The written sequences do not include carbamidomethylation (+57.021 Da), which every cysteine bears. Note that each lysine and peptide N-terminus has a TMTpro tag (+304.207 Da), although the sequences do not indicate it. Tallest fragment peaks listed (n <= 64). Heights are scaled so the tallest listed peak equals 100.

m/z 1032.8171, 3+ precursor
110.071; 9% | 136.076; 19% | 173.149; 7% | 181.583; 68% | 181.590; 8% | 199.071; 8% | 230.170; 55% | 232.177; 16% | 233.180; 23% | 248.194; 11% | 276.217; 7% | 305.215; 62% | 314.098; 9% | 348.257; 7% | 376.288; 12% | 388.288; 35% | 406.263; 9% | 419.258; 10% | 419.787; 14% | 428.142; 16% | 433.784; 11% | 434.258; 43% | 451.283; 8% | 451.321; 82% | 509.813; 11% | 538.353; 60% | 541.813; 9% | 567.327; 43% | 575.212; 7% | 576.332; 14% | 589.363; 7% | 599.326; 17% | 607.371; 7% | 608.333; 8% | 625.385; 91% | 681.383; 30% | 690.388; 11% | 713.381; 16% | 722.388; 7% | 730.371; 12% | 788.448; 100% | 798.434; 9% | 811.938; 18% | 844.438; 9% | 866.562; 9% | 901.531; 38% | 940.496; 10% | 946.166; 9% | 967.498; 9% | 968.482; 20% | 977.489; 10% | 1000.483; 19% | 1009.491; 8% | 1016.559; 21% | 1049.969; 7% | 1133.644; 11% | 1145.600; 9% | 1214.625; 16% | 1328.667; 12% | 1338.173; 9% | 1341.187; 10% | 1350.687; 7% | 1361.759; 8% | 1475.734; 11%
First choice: EKM[Oxidation]S[Phospho]DIDFNS[Phospho]EDIYSSK (very high)
Modifications: oxidation on M3, phosphorylation on S4 and phosphorylation on S10
Molecular formula: C109[13C]21H207N23[15N]6O50P2S
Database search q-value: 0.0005
From protein: Chloroquine resistance marker protein (PF3D7_1343800, C0H5G6)
Location: 608-624
Neutral mass: 3095.429 Da
Identified fragments: 451.321: y1 +K, 538.353: y2 +S, 625.385: y3 +S, 788.448: y4 +Y, 901.531: y5 +I, 1016.559: y6 +D, 1145.600: y7 +E, 434.258: b1 +E, 866.562: b2 +K, 433.784: b2(2+), 607.371: y3-H2O, 1214.625: y8-H3PO4, 1328.667: y9-H3PO4, 1475.734: y10-H3PO4, 541.813: b4-H3PO4(2+), 599.326: b5-H3PO4(2+), 713.381: b7-H3PO4(2+), 406.263: a1, 136.076: imm(Y), 305.215: tag ion

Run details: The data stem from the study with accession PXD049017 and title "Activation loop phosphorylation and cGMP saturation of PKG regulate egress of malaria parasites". Taxon: Plasmodium falciparum 3D7. The sample: strain: 3D7; material: schizonts; treatment: compound 2 for 2 h then washout for 15 min; extract: phosphopeptides (SMOAC TiO2 and Fe-NTA), high pH reversed-phase fraction; tmt mix: PKG-GFP control, pkg T695A and pkg T695E lines (rapamycin treated), 3 biological x 2 technical replicates; fraction: 4. Digestion enzyme: trypsin. Instrument and fragmentation method: Orbitrap Eclipse, HCD.